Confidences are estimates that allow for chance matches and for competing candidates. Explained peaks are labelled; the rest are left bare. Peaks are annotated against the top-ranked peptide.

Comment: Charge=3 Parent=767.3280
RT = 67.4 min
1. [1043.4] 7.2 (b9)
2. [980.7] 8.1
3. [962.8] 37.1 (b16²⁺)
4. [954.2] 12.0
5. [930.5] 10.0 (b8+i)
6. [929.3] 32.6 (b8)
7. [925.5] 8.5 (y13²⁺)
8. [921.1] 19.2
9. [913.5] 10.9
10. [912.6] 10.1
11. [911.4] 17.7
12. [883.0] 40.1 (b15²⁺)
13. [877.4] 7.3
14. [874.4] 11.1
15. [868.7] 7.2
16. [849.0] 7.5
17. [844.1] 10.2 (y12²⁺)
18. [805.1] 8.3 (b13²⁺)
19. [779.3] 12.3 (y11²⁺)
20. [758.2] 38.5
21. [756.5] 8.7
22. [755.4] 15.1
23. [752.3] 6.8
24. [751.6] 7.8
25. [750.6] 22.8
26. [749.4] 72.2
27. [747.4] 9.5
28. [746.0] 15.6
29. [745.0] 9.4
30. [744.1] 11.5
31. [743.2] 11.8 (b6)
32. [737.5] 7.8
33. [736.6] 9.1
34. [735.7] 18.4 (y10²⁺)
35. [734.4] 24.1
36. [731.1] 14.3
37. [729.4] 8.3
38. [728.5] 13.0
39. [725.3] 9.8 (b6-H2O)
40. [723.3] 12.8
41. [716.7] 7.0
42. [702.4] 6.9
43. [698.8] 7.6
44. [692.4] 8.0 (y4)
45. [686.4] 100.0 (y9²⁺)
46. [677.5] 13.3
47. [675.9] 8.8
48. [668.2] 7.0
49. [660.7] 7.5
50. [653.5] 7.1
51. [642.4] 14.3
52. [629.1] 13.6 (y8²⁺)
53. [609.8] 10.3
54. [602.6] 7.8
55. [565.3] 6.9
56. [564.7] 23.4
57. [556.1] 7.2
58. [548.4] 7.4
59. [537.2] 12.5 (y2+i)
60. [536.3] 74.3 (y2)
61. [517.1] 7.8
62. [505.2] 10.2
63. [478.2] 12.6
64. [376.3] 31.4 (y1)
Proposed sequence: TYADYESVNEC[Carbamidomethyl]M[Oxidation]EGVC[Carbamidomethyl]K[TMT6plex] [99%]
Calculated mass: 2298.9646 Da
Precursor mass error: -1.0 ppm
Cleavages seen: 9 of 16
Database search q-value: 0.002
Protein match: Enhancer of rudimentary homolog (ERH, P84090)
Location: 18-34
Protein's organism: Homo sapiens
Measured neutral mass: 2298.962 Da
Residues the ladder does not order: T1-D4, E10-E13, G14-V15

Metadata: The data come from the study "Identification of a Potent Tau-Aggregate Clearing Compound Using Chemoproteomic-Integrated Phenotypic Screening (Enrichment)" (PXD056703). This sample is of Homo sapiens origin. Experimental condition: strain: SH-SY5Y; material: cell lysate; extract: streptavidin enrichment of probe-labelled proteins. Proteolysis: trypsin. Acquired on Orbitrap Fusion Lumos with CID. Fragment masses are of low resolution, good to about 0.5 m/z.